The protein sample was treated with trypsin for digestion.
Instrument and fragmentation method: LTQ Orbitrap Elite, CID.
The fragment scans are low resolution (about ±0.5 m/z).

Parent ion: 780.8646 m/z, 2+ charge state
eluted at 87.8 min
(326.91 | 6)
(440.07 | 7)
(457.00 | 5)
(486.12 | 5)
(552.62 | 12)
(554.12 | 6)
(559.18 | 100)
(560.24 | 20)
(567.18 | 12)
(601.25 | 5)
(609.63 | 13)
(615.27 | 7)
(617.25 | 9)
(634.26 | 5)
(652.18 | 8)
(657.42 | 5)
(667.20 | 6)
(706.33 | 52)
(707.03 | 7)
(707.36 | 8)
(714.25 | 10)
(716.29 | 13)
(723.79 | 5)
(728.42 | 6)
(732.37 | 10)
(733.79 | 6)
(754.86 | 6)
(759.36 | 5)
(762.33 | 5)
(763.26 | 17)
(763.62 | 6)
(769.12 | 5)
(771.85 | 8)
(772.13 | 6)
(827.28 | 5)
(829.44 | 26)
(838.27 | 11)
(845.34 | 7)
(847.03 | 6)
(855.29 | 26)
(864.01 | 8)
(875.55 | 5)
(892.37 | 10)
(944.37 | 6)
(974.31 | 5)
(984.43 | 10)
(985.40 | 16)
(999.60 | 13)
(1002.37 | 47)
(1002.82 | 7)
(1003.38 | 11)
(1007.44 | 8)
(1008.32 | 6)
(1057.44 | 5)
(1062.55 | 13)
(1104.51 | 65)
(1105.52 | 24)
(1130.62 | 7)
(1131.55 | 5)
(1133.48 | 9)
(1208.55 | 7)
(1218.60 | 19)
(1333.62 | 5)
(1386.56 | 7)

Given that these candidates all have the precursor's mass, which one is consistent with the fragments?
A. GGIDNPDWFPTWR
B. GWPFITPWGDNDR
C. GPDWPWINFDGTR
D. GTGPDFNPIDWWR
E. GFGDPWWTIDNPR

The peptide is GGIDNPDWFPTWR (A). b and y ions that find a matching peak: 16 for A, 4 for B, 3 for C, 3 for D and 1 for E.

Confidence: confident, 99%
Peaks accounted for: {"440.07": "b5-NH3", "457.00": "b5", "552.62": "y8++", "554.12": "b6", "559.18": "y4", "560.24": "y4 13C", "609.63": "y9++", "652.18": "b7-NH3", "667.20": "y10++", "706.33": "y5", "723.79": "y11++", "771.85": "precursor-H2O++", "827.28": "a8", "838.27": "b8-NH3", "855.29": "b8", "892.37": "y6", "984.43": "b9-H2O", "985.40": "b9-NH3", "1002.37": "b9", "1007.44": "y7", "1008.32": "y7 13C", "1104.51": "y8", "1105.52": "y8 13C", "1218.60": "y9", "1333.62": "y10", "1386.56": "b12"}